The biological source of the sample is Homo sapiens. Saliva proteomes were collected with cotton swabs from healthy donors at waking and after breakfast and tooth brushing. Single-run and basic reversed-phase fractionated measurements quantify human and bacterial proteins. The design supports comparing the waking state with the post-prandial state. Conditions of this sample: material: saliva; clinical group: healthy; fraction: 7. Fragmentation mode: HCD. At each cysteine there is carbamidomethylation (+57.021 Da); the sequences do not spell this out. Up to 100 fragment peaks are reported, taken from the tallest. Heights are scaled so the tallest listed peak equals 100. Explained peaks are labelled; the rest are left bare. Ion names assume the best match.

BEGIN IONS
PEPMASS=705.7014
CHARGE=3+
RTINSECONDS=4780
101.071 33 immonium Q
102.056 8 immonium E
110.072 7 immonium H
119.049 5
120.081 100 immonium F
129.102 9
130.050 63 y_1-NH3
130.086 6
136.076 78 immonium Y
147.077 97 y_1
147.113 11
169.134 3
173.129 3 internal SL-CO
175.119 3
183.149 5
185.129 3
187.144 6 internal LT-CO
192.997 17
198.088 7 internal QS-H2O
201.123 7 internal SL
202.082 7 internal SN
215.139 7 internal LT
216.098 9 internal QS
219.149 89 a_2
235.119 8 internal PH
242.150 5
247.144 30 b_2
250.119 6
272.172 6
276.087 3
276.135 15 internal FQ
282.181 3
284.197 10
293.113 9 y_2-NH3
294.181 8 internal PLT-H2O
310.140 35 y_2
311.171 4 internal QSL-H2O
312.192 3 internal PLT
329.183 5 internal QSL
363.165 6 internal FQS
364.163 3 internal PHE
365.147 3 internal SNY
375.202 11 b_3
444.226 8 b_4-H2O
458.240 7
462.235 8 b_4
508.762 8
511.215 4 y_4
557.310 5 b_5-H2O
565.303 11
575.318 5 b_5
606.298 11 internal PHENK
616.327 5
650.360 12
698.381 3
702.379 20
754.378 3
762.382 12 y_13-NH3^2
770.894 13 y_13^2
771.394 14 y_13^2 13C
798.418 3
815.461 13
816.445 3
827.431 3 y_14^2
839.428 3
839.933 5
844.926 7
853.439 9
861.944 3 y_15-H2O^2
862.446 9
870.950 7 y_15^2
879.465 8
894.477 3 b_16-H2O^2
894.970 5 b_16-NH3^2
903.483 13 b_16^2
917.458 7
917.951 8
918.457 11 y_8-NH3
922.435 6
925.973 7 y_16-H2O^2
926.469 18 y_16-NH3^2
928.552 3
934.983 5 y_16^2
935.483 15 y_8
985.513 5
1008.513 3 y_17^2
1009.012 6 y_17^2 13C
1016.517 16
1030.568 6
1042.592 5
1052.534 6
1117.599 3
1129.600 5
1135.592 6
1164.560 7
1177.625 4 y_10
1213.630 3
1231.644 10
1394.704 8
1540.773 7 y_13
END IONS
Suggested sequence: VFQSLPHENKPLTLSNYQ
Est. probability: 99%
Calculated monoisotopic mass: 2114.0797 Da; Precursor error: +1.3 ppm; Intensity explained: 72%; Bonds covered: 10 of 17; Residues the ladder does not order: P6-E8, N9-K10, P11-L14, S15-N16